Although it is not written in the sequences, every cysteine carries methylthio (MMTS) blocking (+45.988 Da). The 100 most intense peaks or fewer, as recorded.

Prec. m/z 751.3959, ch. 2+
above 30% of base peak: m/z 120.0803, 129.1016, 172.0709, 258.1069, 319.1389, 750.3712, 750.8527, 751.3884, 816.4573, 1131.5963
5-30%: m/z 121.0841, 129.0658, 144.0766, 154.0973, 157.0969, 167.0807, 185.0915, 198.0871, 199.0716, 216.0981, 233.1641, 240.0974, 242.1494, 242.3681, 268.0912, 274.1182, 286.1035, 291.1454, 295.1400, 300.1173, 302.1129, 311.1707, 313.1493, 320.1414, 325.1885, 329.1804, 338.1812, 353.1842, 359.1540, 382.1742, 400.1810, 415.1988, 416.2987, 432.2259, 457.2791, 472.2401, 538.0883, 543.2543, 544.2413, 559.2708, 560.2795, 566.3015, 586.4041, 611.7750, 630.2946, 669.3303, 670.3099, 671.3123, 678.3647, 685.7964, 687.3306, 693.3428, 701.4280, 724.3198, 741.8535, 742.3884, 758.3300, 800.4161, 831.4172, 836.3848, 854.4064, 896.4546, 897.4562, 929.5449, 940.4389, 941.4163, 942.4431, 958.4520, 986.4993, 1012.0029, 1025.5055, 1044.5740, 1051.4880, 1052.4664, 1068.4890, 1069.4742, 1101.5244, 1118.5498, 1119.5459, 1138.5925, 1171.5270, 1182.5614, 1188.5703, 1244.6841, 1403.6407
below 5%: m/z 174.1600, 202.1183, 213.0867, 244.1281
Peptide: EQISDIDDAVRKL
Reliability: high, 99%
Error: -0.8 ppm; Intensity explained: 20%; Backbone bonds with an ion: 8 of 12; Protein match: Activated RNA polymerase II transcriptional coactivator p15 (SUB1, P53999)
Ions assigned: 240.0974 b_2-H2O, 258.1069 b_2, 311.1707 QIS-H2O internal, 329.1804 QIS internal, 353.1842 b_3-H2O, 416.2987 y_3, 566.3015 y_10++, 586.4041 y_5, 678.3647 y_12-NH3++, 701.4280 y_6, 742.3884 parent-H2O++, 816.4573 y_7, 929.5449 y_8, 1044.5740 y_9, 1068.4890 b_10-H2O, 1069.4742 b_10-NH3, 1131.5963 y_10, 1244.6841 y_11

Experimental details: Sample from Homo sapiens. The sample: strain: MDA-MB-231; material: cell lysate; treatment: sodium hydrosulfide (NaHS); dose: 100 nM for 30 min; extract: anti-PKM2 immunoprecipitation. Digestion protease: trypsin. MS2 fragmentation method: HCD.